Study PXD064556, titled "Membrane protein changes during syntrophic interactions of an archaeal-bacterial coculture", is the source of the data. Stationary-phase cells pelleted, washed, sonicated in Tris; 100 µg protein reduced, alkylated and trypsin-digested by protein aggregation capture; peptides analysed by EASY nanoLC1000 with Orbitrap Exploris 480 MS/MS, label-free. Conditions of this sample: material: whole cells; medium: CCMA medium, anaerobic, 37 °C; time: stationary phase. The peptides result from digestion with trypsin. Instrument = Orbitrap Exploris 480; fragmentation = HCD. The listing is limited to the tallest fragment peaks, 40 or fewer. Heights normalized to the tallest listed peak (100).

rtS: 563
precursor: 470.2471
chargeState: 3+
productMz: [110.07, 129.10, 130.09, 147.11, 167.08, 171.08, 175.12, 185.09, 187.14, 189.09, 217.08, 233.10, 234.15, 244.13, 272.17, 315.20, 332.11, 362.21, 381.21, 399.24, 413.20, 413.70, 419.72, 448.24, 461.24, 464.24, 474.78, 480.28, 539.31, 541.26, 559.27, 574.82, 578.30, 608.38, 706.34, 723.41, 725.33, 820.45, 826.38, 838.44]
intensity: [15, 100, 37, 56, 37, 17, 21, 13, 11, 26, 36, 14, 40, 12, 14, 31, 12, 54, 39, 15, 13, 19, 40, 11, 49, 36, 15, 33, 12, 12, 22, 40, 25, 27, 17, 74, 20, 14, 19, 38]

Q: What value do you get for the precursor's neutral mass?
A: A neutral mass of 1407.719 Da follows from (m/z − 1.00728) × 3.

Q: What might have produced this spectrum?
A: EMAEKYKDVPAK
Reliability: 0.99

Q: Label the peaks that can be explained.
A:
ion	m/z
y1-18	129.10
y1-17	130.09
y1	147.11
a2	233.10
y3	315.20
precursor-18^3	464.24
y8^2	474.78
y9^2	539.31
y10^2	574.82

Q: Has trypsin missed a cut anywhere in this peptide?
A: 2 altogether: after K5 and K7.

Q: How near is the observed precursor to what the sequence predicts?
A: Using the theoretical m/z of 470.2429, one obtains an error of +9.0 ppm.

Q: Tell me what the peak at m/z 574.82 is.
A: m/z 574.82 represents y10^2, namely the last 10 residues (AEKYKDVPAK), charge 2+.